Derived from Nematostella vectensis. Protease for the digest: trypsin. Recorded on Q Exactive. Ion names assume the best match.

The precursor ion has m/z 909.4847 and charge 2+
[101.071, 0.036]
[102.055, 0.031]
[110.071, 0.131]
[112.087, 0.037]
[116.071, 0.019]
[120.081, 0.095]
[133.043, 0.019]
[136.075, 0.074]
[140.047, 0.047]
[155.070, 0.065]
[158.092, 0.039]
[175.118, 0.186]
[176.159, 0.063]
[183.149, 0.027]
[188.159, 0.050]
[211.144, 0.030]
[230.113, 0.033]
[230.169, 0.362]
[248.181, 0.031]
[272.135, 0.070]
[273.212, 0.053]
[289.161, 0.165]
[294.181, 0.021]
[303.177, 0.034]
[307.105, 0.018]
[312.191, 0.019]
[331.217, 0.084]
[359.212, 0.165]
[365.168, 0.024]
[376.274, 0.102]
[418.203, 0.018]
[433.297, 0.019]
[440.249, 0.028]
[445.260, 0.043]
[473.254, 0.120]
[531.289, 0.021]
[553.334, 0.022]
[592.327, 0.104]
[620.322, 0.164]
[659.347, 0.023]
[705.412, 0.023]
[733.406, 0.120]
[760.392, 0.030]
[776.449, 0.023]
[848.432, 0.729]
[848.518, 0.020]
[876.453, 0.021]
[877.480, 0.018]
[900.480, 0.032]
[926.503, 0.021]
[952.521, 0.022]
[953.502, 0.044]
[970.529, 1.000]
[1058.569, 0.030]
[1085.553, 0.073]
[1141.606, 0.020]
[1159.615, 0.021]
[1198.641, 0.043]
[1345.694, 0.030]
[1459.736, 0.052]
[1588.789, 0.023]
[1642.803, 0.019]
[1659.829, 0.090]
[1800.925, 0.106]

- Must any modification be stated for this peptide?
  Yes - a TMT 6/10/11-plex tag on the N-terminus and deamidation on Q1.

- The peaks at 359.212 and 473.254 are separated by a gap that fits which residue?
  The step is 114.042; asparagine (N) has residue mass 114.043 and matches it.

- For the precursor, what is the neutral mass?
  Neutral mass: 1816.955 Da; formula: (m/z − 1.00728) × 2.

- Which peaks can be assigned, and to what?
  101.071 -> immonium Q | 102.055 -> immonium E | 112.087 -> immonium R-NH3 | 120.081 -> immonium F | 158.092 -> y1-NH3 | 175.118 -> y1 | 183.149 -> PL-CO internal | 211.144 -> PL internal | 230.113 -> TQ internal | 230.169 -> whole tag | 272.135 -> y2-NH3 | 289.161 -> y2 | 294.181 -> PLT-H2O internal | 312.191 -> PLT internal | 331.217 -> a1 | 359.212 -> b1 | 418.203 -> y3 | 440.249 -> PLTQ internal | 445.260 -> a2 | 473.254 -> b2 | 531.289 -> y4 | 553.334 -> PLTQL internal | 592.327 -> a3 | 620.322 -> b3 | 659.347 -> y5 | 705.412 -> a4 | 733.406 -> b4 | 760.392 -> y6 | 848.432 -> b5 | 900.480 -> parent-H2O++ | 952.521 -> y8-H2O | 953.502 -> y8-NH3 | 970.529 -> y8 | 1058.569 -> b7 | 1085.553 -> y9 | 1141.606 -> b8-H2O | 1159.615 -> b8 | 1198.641 -> y10 | 1459.736 -> y12

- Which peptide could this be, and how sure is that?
  (tmt)-Q(deam)NFLDPLTQLENR [99%]

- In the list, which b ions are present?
  b1, b2, b3, b4, b5, b7 and b8.

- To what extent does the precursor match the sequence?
  The calculated m/z is 909.4834, so the error is +1.4 ppm.